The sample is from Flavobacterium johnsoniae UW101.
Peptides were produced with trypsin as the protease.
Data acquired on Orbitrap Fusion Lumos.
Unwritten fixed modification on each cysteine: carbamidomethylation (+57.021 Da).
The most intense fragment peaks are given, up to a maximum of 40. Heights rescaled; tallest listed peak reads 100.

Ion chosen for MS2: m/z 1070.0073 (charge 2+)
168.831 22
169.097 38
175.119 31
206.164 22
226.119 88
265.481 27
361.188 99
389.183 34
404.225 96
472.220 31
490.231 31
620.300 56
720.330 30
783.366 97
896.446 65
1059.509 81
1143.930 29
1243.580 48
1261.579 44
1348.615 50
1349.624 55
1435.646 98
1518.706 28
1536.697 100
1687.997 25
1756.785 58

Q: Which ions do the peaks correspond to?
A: 175.119 y1, 404.225 y4, 620.300 y6, 783.366 y7, 896.446 y8, 1059.509 y9, 1261.579 y10, 1348.615 y11, 1435.646 y12, 1536.697 y13, 1756.785 y15, 169.097 PA internal, 226.119 PAG internal, 389.183 PAGY internal, 490.231 PAGYT internal, 1349.624 y11 13C

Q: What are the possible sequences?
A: {"LTPAGYTSSW(ox)YIYTDAASR": 0.90}

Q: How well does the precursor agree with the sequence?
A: The calculated m/z is 1070.0051, so the error is +2.1 ppm.

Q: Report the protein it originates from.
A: Hypothetical lipoprotein (Fjoh_2892, A5FFU8), residues 186 to 204.

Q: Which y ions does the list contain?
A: y1, y4, y6, y7, y8, y9, y10, y11, y12, y13 and y15.